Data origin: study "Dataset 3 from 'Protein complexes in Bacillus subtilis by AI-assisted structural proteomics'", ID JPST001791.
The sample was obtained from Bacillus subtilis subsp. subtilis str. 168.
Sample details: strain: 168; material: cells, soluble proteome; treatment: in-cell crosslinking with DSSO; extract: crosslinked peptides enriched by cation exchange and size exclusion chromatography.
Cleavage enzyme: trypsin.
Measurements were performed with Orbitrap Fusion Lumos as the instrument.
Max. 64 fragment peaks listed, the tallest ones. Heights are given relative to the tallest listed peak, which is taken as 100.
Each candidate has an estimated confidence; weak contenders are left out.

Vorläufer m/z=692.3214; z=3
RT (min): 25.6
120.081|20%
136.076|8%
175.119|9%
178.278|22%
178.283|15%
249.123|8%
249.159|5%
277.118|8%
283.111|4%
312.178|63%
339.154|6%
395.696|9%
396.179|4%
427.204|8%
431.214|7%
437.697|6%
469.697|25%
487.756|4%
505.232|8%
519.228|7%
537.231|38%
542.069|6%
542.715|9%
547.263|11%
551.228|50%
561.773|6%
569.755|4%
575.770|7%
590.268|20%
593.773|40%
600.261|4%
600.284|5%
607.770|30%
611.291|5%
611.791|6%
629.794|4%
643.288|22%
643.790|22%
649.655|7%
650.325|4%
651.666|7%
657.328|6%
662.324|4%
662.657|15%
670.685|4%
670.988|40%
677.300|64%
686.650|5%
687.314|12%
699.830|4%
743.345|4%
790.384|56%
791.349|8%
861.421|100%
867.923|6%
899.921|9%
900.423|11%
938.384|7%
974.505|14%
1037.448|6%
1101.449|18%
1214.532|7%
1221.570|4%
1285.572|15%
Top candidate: FENRPM[+15.9949]M[+15.9949]YIALSYDHR (confidence 0.99)
Chemical formula: C91H135N25O27S2
Intensity explained: 75%
Protein match: Dihydrolipoyllysine-residue succinyltransferase component of 2-oxoglutarate dehydrogenase complex (odhB, P16263)
Taxon: Bacillus subtilis
Order not shown by the fragments: F1-E2, N3-R4, P5-M6
Peak identities: {"120.08": "imm F", "136.08": "imm Y", "175.12": "y1", "249.12": "a2", "277.12": "b2", "312.18": "y2", "339.15": "y5 2+", "395.70": "y6 2+", "396.18": "b6 2+", "427.20": "y3", "431.21": "y7 2+", "469.70": "b7 2+", "487.76": "y8 2+", "542.72": "b8-NH3 2+", "547.26": "b4", "551.23": "b8 2+", "590.27": "y4", "600.28": "y14 3+", "607.77": "b9 2+", "643.29": "b10 2+", "643.79": "b10 2+ M+1", "670.99": "prec-CH4SO 3+", "677.30": "y5", "686.65": "prec-NH3 3+", "699.83": "b11 2+", "743.35": "b12 2+", "790.38": "y6", "791.35": "b6", "861.42": "y7", "867.92": "y14-CH4SO 2+", "899.92": "y14 2+", "900.42": "y14 2+ M+1", "938.38": "b7", "974.51": "y8", "1037.45": "b8-CH4SO", "1101.45": "b8", "1214.53": "b9", "1221.57": "b10-CH4SO", "1285.57": "b10"}